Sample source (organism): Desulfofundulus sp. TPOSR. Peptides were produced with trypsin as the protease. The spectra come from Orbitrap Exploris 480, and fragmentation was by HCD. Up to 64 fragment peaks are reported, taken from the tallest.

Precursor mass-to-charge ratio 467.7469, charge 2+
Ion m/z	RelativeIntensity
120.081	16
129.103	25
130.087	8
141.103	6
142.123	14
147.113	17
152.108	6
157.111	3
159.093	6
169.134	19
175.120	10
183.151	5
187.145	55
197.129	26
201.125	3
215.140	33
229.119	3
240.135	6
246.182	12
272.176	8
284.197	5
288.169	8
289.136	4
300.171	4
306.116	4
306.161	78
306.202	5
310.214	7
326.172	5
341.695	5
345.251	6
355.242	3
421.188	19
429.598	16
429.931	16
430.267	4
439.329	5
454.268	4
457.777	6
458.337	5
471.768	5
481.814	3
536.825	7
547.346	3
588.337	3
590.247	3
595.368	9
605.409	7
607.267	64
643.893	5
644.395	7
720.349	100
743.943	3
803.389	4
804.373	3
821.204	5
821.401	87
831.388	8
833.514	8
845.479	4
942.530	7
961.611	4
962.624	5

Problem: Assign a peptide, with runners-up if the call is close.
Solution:
1) ITLWDMR (prob. 99%)

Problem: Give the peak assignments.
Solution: y1-H2O 157.111, immonium W 159.093, y1 175.120, a2 187.145, b2-H2O 197.129, b2 215.140, int(LW-CO) 272.176, y2-NH3 289.136, int(LW) 300.171, y2 306.161, b3-H2O 310.214, y3 421.188, y4-NH3 590.247, y4 607.267, y5 720.349, y6-H2O 803.389, y6-NH3 804.373, y6 821.401

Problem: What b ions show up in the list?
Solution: b2.

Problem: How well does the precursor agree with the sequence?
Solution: The m/z calculates to 467.7444, so the error is +5.4 ppm.

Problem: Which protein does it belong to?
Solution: sulfate adenylyltransferase (SAMN02745219_03055, A0A1M6L4S9, Desulfofundulus thermosubterraneus), residues 267 to 273.

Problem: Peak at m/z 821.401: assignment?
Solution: The signal at m/z 821.401 is annotated y6: the last 6 residues (TLWDMR), charge 1+.